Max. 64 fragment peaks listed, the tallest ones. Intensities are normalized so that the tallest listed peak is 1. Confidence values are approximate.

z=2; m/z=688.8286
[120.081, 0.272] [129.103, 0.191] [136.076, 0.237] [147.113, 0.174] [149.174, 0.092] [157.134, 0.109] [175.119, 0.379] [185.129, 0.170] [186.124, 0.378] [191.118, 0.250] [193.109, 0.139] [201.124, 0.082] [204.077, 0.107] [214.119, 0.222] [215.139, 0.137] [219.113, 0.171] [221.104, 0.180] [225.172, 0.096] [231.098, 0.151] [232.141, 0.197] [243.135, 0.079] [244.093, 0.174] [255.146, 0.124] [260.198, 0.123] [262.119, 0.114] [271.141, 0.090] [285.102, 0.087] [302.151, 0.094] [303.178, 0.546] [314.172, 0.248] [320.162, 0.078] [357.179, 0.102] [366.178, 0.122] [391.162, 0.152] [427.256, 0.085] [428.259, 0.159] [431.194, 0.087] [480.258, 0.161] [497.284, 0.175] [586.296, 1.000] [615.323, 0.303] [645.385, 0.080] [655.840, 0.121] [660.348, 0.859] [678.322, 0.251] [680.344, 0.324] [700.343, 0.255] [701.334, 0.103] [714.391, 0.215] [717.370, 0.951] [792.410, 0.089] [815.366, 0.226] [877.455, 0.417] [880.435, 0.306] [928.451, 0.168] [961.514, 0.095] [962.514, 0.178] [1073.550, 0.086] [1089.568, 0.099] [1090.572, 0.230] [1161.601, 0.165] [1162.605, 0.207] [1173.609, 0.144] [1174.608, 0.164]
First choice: AFTELNDPADQR (0.99)
Monoisotopic mass: 1375.6368 Da
Precursor neutral mass: 1375.643 Da
Marked peaks: 120.081 Imm-F, 175.119 y1, 191.118 a2, 219.113 b2, 302.151 b3-H2O, 303.178 y2, 320.162 b3, 357.179 ELN internal, 431.194 b4-H2O, 586.296 y5, 815.366 y7, 928.451 y8

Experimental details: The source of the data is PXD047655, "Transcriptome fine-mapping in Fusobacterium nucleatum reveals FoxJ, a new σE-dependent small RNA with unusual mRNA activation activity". The sample under study is from Fusobacterium nucleatum subsp. nucleatum ATCC 23726. Experimental condition: strain: ATCC 23726; material: cells; genome: NZ_CP028109.1. Peptides were generated by digestion with trypsin. The fragmentation method was HCD, and the measurements were made on Orbitrap Fusion.